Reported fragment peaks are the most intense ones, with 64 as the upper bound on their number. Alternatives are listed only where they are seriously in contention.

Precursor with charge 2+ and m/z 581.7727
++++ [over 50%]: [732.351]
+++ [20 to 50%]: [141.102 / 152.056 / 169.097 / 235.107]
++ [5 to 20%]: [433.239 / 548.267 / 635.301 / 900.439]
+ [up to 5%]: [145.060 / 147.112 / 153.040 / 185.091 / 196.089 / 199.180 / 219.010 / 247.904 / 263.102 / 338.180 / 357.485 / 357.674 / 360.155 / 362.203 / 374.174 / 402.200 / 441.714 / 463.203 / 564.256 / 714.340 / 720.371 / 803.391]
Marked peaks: y1 = 147.112; y3 = 362.203; y4 = 433.239; y5 = 548.267; y6 = 635.301; y7 = 732.351; y8 = 803.391; y8++ = 402.200; y9 = 900.439; b2 = 263.102; b3 = 360.155; y7-H2O = 714.340; y7-H2O++ = 357.674; y9-H2O++ = 441.714; a2 = 235.107; int PA-CO = 141.102; int PA = 169.097; int PS = 185.091
ID: DFPAPSN[Deamidated]AQSK
ID confidence: 99%
Close rivals: none
Theoretical neutral mass: 1161.5302 Da
Precursor mass error: +0.5 ppm
Matched intensity: 85%
Cleavages seen: 8 of 10
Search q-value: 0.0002
Protein match: glutamate--tRNA ligase (ears-1, Q23315)
Position in protein: 1134-1144
Observed mass: 1161.531 Da
Order not shown by the fragments: D1-F2, Q9-S10

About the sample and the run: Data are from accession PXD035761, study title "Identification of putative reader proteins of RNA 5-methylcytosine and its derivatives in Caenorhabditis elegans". organism=Caenorhabditis elegans. RNA pulldown study to find proteins that read 5-methylcytosine (m5C) and its oxidised derivatives (hm5C, hm5Cm, f5C) in C. elegans. Biotinylated RNA baits carrying modified cytosines in single-strand, double-strand and loop contexts were incubated with whole-worm lysates from gravid adults, with beads-only and unmodified-C baits as controls, in biological triplicate. Conditions of this sample: material: whole worm lysate, RNA bait pulldown; time: gravid adult; medium: NGM plates with E. coli HB101. Protease used: trypsin. Acquisition was done on Q Exactive. Fragment m/z values are singly charged equivalents where a charge could be assigned, and as recorded otherwise.